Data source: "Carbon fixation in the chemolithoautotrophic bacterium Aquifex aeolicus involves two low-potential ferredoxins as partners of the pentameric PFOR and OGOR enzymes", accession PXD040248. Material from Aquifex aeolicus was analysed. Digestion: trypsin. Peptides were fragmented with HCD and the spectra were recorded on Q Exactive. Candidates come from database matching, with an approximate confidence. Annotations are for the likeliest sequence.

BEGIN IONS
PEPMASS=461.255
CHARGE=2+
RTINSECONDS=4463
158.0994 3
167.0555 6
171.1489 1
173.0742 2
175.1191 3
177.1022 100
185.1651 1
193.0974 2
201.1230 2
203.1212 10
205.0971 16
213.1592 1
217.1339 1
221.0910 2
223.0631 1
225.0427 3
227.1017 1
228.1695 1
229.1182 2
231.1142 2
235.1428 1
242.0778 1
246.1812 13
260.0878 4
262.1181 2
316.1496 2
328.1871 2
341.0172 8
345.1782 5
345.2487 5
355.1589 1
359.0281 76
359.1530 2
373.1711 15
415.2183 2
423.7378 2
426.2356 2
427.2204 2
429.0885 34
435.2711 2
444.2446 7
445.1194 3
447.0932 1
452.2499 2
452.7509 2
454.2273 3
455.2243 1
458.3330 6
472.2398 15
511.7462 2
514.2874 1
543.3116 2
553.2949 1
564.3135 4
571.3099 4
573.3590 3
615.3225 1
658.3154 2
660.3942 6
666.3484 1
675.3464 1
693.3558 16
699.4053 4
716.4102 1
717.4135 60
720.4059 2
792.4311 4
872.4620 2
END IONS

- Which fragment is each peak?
  246.1812 = y2, 345.2487 = y3, 458.3330 = y4, 573.3590 = y5, 660.3942 = y6, 717.4135 = y7, 205.0971 = b2, 262.1181 = b3, 228.1695 = y2-H2O, 699.4053 = y7-H2O, 423.7378 = y8-H2O^2, 658.3154 = b7-H2O, 177.1022 = a2, 452.2499 = precursor-H2O^2, 185.1651 = int LV-CO, 201.1230 = int DL-CO, 213.1592 = int LV, 229.1182 = int DL, 242.0778 = int GSD-H2O, 260.0878 = int GSD, 316.1496 = int SDL, 328.1871 = int DLV, 373.1711 = int GSDL, 415.2183 = int SDLV

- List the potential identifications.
  GFGSDLVVK
Reliability: 0.99